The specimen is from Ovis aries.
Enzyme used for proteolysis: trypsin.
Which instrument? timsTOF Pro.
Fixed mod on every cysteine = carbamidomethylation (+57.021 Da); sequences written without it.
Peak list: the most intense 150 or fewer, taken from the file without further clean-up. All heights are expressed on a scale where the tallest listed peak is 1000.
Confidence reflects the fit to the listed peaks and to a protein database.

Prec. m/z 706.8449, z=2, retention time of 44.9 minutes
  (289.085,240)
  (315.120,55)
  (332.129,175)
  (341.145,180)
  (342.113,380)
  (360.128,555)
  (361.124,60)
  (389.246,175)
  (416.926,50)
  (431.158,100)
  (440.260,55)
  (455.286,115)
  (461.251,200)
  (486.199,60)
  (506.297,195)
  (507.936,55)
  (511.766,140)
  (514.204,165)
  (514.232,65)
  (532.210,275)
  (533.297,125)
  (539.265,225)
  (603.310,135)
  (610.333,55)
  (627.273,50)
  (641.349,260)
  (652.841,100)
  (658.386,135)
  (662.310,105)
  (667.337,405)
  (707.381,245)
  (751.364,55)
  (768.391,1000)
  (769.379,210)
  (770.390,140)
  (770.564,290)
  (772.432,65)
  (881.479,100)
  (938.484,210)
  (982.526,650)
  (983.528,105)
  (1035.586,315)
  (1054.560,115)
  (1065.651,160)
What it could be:
* [+42.0106]-MDAATLTYDTLR (very likely)
Molecular formula: C60H97N15O22S
Monoisotopic mass: 1411.6653 Da
Share of listed intensity explained: 52%
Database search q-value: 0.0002
Order not fixed by the main ion series: M1-D2, Y8-D9, T10-R12
Fragment ions:
ion	m/z
y(6)	768.391
y(8)	982.526
b(3)	360.128
y(5)	667.337
b(3)-18	342.113
b(5)	532.210
b(2)	289.085
a(3)	332.129
y(3)	389.246
b(5)-18	514.204
y(8)+i	983.528
b(4)	431.158
y(7)	881.479
y(6)-17	751.364
b(6)-18	627.273